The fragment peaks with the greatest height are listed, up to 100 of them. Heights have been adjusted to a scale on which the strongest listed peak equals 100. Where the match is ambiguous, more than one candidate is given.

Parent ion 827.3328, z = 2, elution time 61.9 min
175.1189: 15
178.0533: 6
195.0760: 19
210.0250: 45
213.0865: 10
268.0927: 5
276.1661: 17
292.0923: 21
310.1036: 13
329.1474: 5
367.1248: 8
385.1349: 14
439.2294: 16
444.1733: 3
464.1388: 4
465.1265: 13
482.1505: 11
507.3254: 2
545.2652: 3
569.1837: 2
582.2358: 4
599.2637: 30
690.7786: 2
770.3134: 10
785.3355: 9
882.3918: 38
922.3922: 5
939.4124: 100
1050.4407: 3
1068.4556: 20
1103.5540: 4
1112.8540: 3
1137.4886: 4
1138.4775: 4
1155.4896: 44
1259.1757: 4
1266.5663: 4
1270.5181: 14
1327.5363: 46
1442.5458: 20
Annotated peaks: y1 (175.1189); y2 (276.1661); y3 (439.2294); y4 (599.2637); y5 (785.3355); y6 (882.3918); y7 (939.4124); y8 (1068.4556); y9 (1155.4896); y10 (1270.5181); y11 (1327.5363); y13 2+ (770.3134); y4-NH3 (582.2358); y7-NH3 (922.3922); y8-H2O (1050.4407); b2-NH3 (195.0760); b3-NH3 (310.1036); b4-NH3 (367.1248); b5-NH3 (482.1505); b6-NH3 (569.1837); internal PD (213.0865); internal PDGD (385.1349)
Candidate: NPDGDSEGPWC(+57.02)YTR
Estimated confidence: 0.99
Other contenders: none close
Calculated mass: 1652.6525 Da; Precursor error: -0.9 ppm; Matched intensity: 75%; Bonds covered: 12 of 13; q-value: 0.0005; Protein: Plasminogen (plg, A0A1S3S8H0); Taxon: Salmo salar; Observed mass: 1652.651 Da; Order taken from the database: P2-D3

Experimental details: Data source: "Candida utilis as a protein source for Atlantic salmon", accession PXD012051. The sample derives from Salmo salar. The sample: material: blood plasma. Digestion of the proteins employed trypsin. Instrument: Q Exactive.